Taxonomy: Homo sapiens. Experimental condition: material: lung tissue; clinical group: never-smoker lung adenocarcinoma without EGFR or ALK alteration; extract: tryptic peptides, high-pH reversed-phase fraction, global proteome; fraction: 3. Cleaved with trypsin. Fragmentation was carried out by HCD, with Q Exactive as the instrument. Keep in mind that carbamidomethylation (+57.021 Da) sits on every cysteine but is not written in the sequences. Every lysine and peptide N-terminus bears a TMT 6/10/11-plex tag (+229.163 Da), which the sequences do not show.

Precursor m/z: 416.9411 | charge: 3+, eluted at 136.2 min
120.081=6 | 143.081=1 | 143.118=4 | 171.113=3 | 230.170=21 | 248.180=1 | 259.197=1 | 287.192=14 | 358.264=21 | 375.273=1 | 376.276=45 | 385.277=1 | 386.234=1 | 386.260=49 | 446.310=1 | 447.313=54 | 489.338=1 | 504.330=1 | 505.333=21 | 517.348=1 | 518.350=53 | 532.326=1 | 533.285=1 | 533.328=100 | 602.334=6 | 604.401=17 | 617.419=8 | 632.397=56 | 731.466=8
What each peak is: 376.276 [y1]; 447.313 [y2]; 518.350 [y3]; 617.419 [y4]; 287.192 [b1]; 386.260 [b2]; 533.328 [b3]; 632.397 [b4]; 731.466 [b5]; 259.197 [a1]; 358.264 [a2]; 505.333 [a3]; 604.401 [a4]; 143.081 [internal-AA]; 143.118 [internal-VA-CO]; 171.113 [internal-VA]; 120.081 [Imm-F]; 230.170 [cleaved tag]
Match: GVFVVAAK
Assignment confidence: almost certain, 99%
Competing matches: -
Mods: only the fixed ones; Calculated monoisotopic mass: 1247.8007 Da; Error: +0.6 ppm; Intensity explained: 96%; Bond coverage: 7 of 7; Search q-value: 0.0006; Organism: Homo sapiens; Precursor neutral mass: 1247.801 Da; Order taken from the database: none